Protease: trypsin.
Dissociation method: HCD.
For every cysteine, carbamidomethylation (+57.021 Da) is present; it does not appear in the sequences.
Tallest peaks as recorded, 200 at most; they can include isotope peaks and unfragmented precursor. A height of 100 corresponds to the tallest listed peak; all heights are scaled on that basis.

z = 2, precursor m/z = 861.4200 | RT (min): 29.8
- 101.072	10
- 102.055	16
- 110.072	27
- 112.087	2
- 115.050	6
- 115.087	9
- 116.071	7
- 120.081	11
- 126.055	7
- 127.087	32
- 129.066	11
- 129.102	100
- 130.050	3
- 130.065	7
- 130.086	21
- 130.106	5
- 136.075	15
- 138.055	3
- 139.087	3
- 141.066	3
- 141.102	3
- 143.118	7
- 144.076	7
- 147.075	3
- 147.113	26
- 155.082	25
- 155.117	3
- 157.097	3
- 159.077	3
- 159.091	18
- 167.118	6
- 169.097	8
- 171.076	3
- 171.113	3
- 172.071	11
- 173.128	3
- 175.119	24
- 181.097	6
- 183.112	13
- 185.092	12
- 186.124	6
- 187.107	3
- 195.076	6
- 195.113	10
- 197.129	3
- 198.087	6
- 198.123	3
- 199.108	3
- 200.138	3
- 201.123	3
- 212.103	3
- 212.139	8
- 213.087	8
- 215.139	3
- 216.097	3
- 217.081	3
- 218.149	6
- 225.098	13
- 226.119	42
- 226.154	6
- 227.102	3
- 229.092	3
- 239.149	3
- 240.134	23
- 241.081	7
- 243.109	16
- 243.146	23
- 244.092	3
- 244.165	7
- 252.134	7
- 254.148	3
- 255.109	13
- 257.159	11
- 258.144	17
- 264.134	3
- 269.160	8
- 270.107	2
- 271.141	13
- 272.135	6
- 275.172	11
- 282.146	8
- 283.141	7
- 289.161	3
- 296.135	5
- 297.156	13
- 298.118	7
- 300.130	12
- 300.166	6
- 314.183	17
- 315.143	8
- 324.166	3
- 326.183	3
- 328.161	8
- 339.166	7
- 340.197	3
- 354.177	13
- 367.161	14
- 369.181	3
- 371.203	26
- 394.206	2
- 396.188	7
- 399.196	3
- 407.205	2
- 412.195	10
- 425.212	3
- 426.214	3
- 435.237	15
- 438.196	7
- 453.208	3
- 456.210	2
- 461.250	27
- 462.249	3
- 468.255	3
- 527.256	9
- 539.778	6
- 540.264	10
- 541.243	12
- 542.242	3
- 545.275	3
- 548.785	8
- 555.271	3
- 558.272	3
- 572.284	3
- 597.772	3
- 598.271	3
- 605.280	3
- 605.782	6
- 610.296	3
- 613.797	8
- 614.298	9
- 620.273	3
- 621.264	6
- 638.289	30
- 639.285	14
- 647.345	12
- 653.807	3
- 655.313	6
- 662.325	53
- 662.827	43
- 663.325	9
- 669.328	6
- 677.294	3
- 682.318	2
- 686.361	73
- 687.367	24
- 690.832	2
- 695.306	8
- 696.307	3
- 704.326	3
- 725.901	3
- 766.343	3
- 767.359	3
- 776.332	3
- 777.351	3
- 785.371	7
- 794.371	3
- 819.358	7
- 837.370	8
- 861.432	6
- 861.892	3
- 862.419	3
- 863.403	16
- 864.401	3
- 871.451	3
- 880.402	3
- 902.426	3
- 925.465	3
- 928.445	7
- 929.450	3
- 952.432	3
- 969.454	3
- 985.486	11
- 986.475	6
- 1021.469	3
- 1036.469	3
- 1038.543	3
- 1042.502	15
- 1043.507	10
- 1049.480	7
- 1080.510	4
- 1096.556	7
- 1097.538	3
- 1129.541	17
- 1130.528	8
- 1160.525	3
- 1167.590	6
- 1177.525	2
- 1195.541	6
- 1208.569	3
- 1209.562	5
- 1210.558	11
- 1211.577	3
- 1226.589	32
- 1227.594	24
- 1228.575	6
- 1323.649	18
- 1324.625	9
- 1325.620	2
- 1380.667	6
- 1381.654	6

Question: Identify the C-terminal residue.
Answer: Lysine, written K.

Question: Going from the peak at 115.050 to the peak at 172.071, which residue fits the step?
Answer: With a residue mass of 57.021, glycine (G) matches the gap of 57.021.

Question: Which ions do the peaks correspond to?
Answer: y(1) +K = 147.113 | y(2) +Q = 275.172 | y(3) +W = 461.250 | y(5) +PQ = 686.361 | y(9) = 985.486 | y(10) +G = 1042.502 | y(11) +S = 1129.541 | y(12) +P = 1226.589 | y(12) 2+ = 613.797 | y(13) +P = 1323.649 | y(13) 2+ = 662.325 | y(14) +G = 1380.667 | y(14) 2+ = 690.832 | b(2) +GG = 115.050 | b(3) +G = 172.071 | b(4) +V = 271.141 | b(6) +AG = 399.196 | b(11) = 794.371 | y(1)-H2O = 129.102 | y(1)-NH3 = 130.086 | y(2)-H2O = 257.159 | y(2)-NH3 = 258.144 | y(4)-NH3 = 572.284 | y(5)-NH3 = 669.328 | y(12)-H2O = 1208.569 | y(12)-NH3 = 1209.562 | y(12)-NH3 2+ = 605.280 | y(13)-NH3 2+ = 653.807 | y(14)-NH3 2+ = 682.318 | b(5)-H2O = 324.166 | a(3) = 144.076 | a(4) = 243.146 | a(6) = 371.203 | int(AGP) = 226.119 | int(GGGG) = 229.092 | int(GGQ) = 243.109 | int(GPP) = 252.134 | int(PPS-H2O) = 264.134 | int(PPS) = 282.146 | int(GQP) = 283.141 | int(GGGQ) = 300.130 | int(GPPS) = 339.166 | int(QPQ) = 354.177 | int(PPSGG) = 396.188 | int(PQW) = 412.195 | int(PPSGGG) = 453.208 | imm Q = 101.072 | imm W = 159.091 | y(3) M+1 = 462.249 | y(12) 2+ M+1 = 614.298 | y(13) 2+ M+1 = 662.827 | y(13) 2+ M+2 = 663.325 | y(5) M+1 = 687.367 | y(10) M+1 = 1043.507 | y(12) M+1 = 1227.594

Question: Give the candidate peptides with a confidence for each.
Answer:
1) GGGVAGPPSGGGGQPQWQK [0.99]

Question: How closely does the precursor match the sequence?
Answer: Calculated m/z: 861.4213; error: -1.6 ppm.